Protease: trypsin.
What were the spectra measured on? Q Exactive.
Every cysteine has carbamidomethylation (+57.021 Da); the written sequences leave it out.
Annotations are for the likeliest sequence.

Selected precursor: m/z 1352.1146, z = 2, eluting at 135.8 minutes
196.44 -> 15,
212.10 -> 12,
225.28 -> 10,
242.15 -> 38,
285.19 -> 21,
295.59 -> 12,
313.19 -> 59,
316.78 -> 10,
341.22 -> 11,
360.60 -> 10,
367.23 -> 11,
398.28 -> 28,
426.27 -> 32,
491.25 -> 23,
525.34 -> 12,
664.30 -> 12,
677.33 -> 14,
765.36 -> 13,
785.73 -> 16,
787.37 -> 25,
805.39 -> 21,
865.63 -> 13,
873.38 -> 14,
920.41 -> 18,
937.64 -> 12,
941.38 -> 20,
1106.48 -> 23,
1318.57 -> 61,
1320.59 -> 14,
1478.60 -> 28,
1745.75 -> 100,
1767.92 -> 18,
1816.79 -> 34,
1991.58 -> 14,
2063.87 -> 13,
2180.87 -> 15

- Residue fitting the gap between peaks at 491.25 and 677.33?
  The gap amounts to 186.08; the matching residue is tryptophan (W) at residue mass 186.08.

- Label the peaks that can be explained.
  491.25 = y4; 677.33 = y5; 805.39 = y6; 920.41 = y7; 1318.57 = y10; 1478.60 = y11; 1745.75 = y14; 873.38 = y14^2; 1816.79 = y15; 2063.87 = y17; 242.15 = b3; 313.19 = b4; 426.27 = b5; 525.34 = b6; 787.37 = y6-H2O; 285.19 = a4; 398.28 = a5; 341.22 = internal GALV

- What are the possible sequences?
  ALGALVDSCAPGLCPDWDQWDQTK
Estimated probability: 99%
Competing matches: -

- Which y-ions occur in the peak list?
  y4, y5, y6, y7, y10, y11, y14, y15 and y17.

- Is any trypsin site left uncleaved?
  No missed cleavages.